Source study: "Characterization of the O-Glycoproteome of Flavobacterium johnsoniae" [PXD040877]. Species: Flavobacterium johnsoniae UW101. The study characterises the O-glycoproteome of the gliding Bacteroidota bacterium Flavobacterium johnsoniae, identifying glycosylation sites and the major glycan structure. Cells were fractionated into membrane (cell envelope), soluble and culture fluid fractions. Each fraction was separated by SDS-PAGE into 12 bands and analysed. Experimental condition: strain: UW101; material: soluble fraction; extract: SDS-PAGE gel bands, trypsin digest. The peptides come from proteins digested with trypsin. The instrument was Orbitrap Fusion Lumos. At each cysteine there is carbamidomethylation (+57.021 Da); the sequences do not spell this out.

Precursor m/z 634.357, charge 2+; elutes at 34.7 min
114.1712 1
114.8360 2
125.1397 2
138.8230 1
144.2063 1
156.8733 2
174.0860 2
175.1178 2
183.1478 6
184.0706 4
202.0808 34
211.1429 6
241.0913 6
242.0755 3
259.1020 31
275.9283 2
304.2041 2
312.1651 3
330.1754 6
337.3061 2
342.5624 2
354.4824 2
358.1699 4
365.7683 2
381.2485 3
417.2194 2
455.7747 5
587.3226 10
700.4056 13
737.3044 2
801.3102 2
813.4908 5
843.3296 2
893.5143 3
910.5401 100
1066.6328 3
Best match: NSGVPLLGINAGR
Probability: 99%
Intensity explained: 89%; Bonds covered: 8 of 12; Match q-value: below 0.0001; Protein match: NAD kinase (nadK, A5FJ93); Protein positions: 86-98; Taxon: Flavobacterium johnsoniae
Matched peaks:
175.1178 y1
417.2194 y4
587.3226 y6
700.4056 y7
813.4908 y8
910.5401 y9
455.7747 y9²⁺
1066.6328 y11
202.0808 b2
259.1020 b3
358.1699 b4
893.5143 y9-NH3
184.0706 b2-H2O
241.0913 b3-H2O
242.0755 b3-NH3
174.0860 a2
330.1754 a4
183.1478 int PL-CO
211.1429 int PL
381.2485 int PLLG